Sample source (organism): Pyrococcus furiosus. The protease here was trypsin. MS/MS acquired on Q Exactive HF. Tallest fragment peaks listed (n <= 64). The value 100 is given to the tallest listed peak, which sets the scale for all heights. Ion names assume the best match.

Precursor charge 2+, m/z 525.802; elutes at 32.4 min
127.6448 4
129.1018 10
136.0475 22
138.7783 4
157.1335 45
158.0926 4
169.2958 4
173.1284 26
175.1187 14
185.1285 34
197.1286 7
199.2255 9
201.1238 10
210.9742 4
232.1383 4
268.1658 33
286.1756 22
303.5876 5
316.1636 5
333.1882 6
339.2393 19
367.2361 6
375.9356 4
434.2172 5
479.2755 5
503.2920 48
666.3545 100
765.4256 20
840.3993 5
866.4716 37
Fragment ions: a2 157.1335, y1-17 158.0926, int. TV-28 173.1284, y1 175.1187, b2 185.1285, int. TV 201.1238, y2 232.1383, b3-18 268.1658, b3 286.1756, y3-17 316.1636, y3 333.1882, b4-18 367.2361, y5 503.2920, y6 666.3545, y7 765.4256, y8 866.4716
Shortlist:
1. ALTVYGITGR (prob. 99%)
Modifications: none
Chemical formula: C47H79N13O14
Matched intensity: 80%
Backbone bonds with an ion: 7 of 9
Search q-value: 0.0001
Source protein: L-threonine 3-dehydrogenase (tdh, Q8U259)
Neutral mass: 1049.589 Da